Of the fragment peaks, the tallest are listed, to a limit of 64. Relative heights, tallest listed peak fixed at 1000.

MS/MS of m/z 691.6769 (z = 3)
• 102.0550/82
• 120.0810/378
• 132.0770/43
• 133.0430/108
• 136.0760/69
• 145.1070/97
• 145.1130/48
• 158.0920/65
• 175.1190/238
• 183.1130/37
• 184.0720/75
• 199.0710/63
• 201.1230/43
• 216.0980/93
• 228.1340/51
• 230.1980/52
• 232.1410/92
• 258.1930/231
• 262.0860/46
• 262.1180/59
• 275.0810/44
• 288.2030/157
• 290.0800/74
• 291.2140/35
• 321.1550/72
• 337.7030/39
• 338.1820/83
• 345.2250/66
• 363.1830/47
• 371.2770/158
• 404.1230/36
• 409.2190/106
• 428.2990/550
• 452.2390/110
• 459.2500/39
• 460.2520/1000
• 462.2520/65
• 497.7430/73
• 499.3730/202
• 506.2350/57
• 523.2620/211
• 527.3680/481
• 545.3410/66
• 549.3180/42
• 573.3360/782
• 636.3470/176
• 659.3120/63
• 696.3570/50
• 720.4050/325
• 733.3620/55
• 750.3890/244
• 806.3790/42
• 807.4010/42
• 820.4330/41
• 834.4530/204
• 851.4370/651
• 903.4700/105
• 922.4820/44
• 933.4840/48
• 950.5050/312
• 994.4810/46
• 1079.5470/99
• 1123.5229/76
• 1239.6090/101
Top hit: [iTRAQ4plex]-SLDLFNC[Carbamidomethyl]EVTNLNAYR
Chance of being right: 99%
Modified residues: an iTRAQ 4-plex tag on the N-terminus and carbamidomethylation on C7; Molecular formula: C87[13C]3H141N24[15N]O29S; Backbone bonds with an ion: 15 of 15; Source protein: Acidic leucine-rich nuclear phosphoprotein 32 family member A (Anp32a, O35381); Location: 117-132; Organism: Mus musculus; Measured neutral mass: 2072.009 Da; Residues the ladder does not order: none
Annotated peaks:
E immonium 102.0550
F immonium 120.0810
C(cam) immonium 133.0430
Y immonium 136.0760
y1-NH3 158.0920
y1 175.1190
int(VT-H2O) 183.1130
int(VT) 201.1230
int(TN) 216.0980
int(NL) 228.1340
b1 232.1410
int(C[Carbamidomethyl]E-CO) 262.0860
int(FN) 262.1180
int(NC[Carbamidomethyl]) 275.0810
int(C[Carbamidomethyl]E) 290.0800
y2-NH3 321.1550
y2 338.1820
b2 345.2250
int(NC[Carbamidomethyl]E) 404.1230
y3 409.2190
b3 460.2520
y4-NH3 506.2350
y4 523.2620
a4 545.3410
b4 573.3360
y5 636.3470
b5 720.4050
y6-NH3 733.3620
y6 750.3890
b6 834.4530
y7 851.4370
y8-NH3 933.4840
y8 950.5050
b7 994.4810
y9 1079.5470
b8 1123.5229

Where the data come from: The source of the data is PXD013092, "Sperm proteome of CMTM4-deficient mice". Sample organism: Mus musculus. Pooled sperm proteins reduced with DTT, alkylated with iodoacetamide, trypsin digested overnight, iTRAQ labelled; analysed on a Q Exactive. Sample details: material: sperm; itraq mix: Cmtm4 knockout and wild type. Digested with trypsin. Tandem mass spectra were obtained on Q Exactive.